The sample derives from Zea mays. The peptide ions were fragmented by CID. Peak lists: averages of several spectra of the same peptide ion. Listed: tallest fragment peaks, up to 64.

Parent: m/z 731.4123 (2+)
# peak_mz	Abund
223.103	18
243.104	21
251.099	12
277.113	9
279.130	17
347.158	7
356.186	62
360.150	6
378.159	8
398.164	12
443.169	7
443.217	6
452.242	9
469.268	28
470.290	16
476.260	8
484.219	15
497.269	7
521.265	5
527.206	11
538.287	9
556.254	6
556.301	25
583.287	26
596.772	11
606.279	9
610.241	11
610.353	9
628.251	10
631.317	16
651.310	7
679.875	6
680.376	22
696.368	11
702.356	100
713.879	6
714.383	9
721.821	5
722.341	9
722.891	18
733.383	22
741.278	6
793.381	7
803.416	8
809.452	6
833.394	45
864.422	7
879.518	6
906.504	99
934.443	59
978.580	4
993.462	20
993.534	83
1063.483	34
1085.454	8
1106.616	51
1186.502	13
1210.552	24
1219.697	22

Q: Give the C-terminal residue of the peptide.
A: R = arginine.

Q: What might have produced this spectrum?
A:
* NQLLSPLIVHDGR (99%)

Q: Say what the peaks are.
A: 243.104 b2 | 347.158 y3 | 356.186 b3 | 452.242 b4-NH3 | 469.268 b4 | 484.219 y4 | 497.269 y9^2 | 538.287 b5-H2O | 556.301 b5 | 583.287 y5 | 610.353 y11^2 | 696.368 y6 | 722.891 precursor-NH3^2 | 809.452 y7 | 879.518 b8 | 906.504 y8 | 978.580 b9 | 993.534 y9 | 1106.616 y10 | 1219.697 y11